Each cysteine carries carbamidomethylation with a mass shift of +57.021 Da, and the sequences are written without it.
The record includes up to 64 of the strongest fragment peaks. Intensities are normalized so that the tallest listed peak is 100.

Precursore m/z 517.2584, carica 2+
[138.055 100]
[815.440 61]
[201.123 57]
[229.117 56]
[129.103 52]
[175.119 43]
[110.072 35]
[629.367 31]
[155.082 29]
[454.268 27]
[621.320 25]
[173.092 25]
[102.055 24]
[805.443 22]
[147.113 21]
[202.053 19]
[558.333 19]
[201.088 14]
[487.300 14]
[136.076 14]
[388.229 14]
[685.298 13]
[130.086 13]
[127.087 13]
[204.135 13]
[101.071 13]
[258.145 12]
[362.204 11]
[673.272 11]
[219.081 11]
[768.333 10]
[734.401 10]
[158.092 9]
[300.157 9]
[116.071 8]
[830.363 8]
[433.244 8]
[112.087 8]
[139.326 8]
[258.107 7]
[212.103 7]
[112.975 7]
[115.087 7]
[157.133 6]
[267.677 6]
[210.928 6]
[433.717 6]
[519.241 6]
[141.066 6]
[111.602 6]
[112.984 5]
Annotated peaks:
- 175.119: y(1)
- 388.229: y(4)
- 487.300: y(5)
- 558.333: y(6)
- 629.367: y(7)
- 815.440: y(9)
- 219.081: b(2)
- 158.092: y(1)-17
- 155.082: b(2)-64
- 212.103: b(3)-64
- 258.107: internal GEA
- 102.055: imm E
- 112.087: imm R-17
Candidate sequences:
  AM(+15.99)GEAAVAAAR 99%
Modified residues: oxidation on M2 | Molecular formula: C41H72N14O15S | Precursor error: +0.0 ppm | Share of listed intensity explained: 29% | Bond coverage: 6 of 10 | From protein: Acetyl-CoA carboxylase, biotin carboxylase subunit (L490_4780, A0ABR4RFS4) | Observed mass: 1032.502 Da | Residues the ladder does not order: A1-M2, G3-E4
Likely interfering peptide: VEALSTASQK [z=2] - y(1) 147.113, b(2) 229.117, b(3) 300.157, y(3) 362.204, y(4) 433.244, y(6) 621.320, y(7) 734.401, y(8) 805.443

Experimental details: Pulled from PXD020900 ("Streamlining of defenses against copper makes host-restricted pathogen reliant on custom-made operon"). The sample was prepared from Bordetella bronchiseptica. The sample: material: cells; medium: Stainer-Scholte medium. Proteins were cut into peptides with trypsin. MS used: Q Exactive.